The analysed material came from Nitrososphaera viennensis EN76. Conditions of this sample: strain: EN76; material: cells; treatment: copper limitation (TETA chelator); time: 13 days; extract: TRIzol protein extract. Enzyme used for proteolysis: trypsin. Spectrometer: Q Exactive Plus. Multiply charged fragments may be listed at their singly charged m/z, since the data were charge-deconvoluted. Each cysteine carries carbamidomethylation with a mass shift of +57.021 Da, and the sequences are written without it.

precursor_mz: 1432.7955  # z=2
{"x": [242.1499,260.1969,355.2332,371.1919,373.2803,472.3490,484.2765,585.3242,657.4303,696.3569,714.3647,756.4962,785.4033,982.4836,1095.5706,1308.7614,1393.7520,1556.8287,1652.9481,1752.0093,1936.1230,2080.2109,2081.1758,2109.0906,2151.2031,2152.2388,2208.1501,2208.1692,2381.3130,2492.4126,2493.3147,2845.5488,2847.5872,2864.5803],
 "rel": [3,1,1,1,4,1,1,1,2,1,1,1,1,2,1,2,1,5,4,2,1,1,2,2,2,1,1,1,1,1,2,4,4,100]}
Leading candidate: GAIIETEAGSALVTSRPGQNGVVNAVLIK
Assignment confidence: very strong
Mods: none
Elemental formula: C124H214N36O41
Theoretical neutral mass: 2863.5767 Da
Error: -0.1 ppm
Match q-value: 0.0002
Protein: Small ribosomal subunit protein eS8 (rps8e, A0A060HMZ5)
What each peak is: 260.20 (y2) | 373.28 (y3) | 472.35 (y4) | 657.43 (y6) | 756.50 (y7) | 1308.76 (y13) | 1652.95 (y16) | 1752.01 (y17) | 1936.12 (y19) | 2381.31 (y24) | 242.15 (b3) | 355.23 (b4) | 484.28 (b5) | 585.32 (b6) | 714.36 (b7) | 785.40 (b8) | 1556.83 (b16) | 2109.09 (b22) | 2208.17 (b23) | 2493.31 (y25-NH3) | 696.36 (b7-H2O) | 982.48 (b11-H2O) | 1095.57 (b12-H2O) | 2864.58 (precursor)